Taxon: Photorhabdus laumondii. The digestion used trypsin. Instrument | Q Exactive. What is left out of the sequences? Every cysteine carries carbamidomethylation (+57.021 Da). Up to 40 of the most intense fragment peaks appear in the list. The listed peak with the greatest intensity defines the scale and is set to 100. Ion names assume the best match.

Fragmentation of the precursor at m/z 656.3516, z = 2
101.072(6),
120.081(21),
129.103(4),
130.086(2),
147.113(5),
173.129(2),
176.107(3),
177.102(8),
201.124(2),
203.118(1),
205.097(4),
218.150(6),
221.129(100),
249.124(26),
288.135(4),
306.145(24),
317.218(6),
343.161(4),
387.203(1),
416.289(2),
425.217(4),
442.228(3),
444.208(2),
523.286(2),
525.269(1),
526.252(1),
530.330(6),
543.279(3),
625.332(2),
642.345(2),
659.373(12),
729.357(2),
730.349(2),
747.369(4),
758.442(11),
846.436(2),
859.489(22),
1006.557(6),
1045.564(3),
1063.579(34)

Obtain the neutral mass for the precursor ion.
A neutral mass of 1310.689 Da follows from (m/z − 1.00728) × 2.

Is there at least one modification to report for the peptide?
The answer is no.

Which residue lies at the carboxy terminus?
K, that is, lysine.

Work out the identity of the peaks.
147.113 [y_1], 218.150 [y_2], 317.218 [y_3], 416.289 [y_4], 530.330 [y_5], 659.373 [y_6], 758.442 [y_7], 859.489 [y_8], 1006.557 [y_9], 1063.579 [y_10], 249.124 [b_2], 306.145 [b_3], 129.103 [y_1-18], 130.086 [y_1-17], 201.124 [y_2-17], 642.345 [y_6-17], 1045.564 [y_10-18], 523.286 [y_10-18^2], 288.135 [b_3-18], 221.129 [a_2], 177.102 [internal FG-28], 205.097 [internal FG], 343.161 [internal VEN], 442.228 [internal VENV], 444.208 [internal TVEN], 120.081 [immonium F]

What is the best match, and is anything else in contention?
* TFGFTVENVVAK | 99%